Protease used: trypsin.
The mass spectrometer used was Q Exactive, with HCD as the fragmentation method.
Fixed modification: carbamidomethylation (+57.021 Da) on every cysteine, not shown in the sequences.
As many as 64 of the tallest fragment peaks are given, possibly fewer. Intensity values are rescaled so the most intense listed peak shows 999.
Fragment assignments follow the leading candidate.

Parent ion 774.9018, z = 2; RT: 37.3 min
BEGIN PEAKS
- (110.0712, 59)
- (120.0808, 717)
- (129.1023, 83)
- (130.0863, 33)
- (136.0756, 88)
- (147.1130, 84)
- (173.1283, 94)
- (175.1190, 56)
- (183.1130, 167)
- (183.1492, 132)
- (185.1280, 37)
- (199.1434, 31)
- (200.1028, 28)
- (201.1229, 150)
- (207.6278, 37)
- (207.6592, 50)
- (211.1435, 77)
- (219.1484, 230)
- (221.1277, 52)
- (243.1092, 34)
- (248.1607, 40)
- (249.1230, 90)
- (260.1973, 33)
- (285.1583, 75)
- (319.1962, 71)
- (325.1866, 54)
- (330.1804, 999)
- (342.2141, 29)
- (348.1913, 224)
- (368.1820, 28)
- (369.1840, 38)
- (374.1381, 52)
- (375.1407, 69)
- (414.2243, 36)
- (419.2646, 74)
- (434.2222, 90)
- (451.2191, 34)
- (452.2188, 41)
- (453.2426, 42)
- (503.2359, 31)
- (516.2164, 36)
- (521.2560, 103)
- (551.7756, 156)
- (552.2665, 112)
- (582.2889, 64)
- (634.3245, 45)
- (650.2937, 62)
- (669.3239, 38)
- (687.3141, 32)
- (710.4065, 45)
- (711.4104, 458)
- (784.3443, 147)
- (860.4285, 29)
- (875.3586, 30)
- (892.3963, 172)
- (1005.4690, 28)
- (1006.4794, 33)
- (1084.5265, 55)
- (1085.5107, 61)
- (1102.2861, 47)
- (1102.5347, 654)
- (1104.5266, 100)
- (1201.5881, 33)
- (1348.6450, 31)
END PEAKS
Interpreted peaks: 120.08 -> F immonium, 129.10 -> y1-H2O, 130.09 -> y1-NH3, 147.11 -> y1, 173.13 -> a2, 183.11 -> b2-H2O, 183.15 -> PI-CO internal, 201.12 -> b2, 211.14 -> PI internal, 221.13 -> TF-CO internal, 243.11 -> NQ internal, 248.16 -> y2, 249.12 -> TF internal, 319.20 -> y3, 325.19 -> PIN internal, 330.18 -> b3-H2O, 348.19 -> b3, 434.22 -> y4, 453.24 -> PINQ internal, 521.26 -> y5, 551.78 -> y10 2+, 582.29 -> PINQE internal, 650.29 -> y6, 875.36 -> y8-NH3, 892.40 -> y8, 1005.47 -> y9, 1006.48 -> y9 isotope, 1084.53 -> y10-H2O, 1085.51 -> y10-NH3, 1102.53 -> y10, 1201.59 -> y11
Best hit: VTFVPINQESN(+0.98)ATK
Certainty: very strong, 99%
Modified residues: deamidation on N11 | Monoisotopic mass: 1547.7831 Da | Intensity explained: 67% | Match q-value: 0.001 | Neutral mass: 1547.789 Da